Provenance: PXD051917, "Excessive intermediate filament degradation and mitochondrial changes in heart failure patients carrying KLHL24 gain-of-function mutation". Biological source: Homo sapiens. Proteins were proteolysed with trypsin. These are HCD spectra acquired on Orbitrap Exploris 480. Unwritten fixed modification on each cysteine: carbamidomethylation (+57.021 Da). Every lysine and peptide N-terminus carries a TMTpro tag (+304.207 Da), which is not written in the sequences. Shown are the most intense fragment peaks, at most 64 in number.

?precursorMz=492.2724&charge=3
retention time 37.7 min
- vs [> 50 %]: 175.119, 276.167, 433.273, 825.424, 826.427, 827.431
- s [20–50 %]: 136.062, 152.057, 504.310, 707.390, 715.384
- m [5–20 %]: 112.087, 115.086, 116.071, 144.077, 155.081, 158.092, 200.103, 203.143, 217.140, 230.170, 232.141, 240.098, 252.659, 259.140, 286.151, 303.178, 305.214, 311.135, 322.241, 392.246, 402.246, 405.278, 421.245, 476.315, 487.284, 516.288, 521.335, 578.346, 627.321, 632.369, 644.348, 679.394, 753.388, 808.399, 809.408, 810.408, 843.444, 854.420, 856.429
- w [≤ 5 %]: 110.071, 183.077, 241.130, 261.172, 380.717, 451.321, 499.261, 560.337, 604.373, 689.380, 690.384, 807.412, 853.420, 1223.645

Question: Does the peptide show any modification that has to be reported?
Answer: No, there is none to report.

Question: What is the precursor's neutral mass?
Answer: 1473.795 Da, found by subtracting 1.00728 from the m/z and multiplying the difference by 3.

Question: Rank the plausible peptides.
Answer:
1. QAQQAQNVQR [99%]

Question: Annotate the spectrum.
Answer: imm. R-NH3 = 112.087 | y1-NH3 = 158.092 | y1 = 175.119 | int(AQ) = 200.103 | y2-NH3 = 286.151 | y2 = 303.178 | cleaved tag = 305.214 | y3 = 402.246 | a1 = 405.278 | b1 = 433.273 | a2 = 476.315 | b2-NH3 = 487.284 | y4-NH3 = 499.261 | b2 = 504.310 | y4 = 516.288 | a3 = 604.373 | y5-NH3 = 627.321 | b3 = 632.369 | y5 = 644.348 | y6 = 715.384 | y7 = 843.444

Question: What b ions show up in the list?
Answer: b1, b2 and b3.

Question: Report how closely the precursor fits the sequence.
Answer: Calculated m/z 492.2730 implies an error of -1.3 ppm.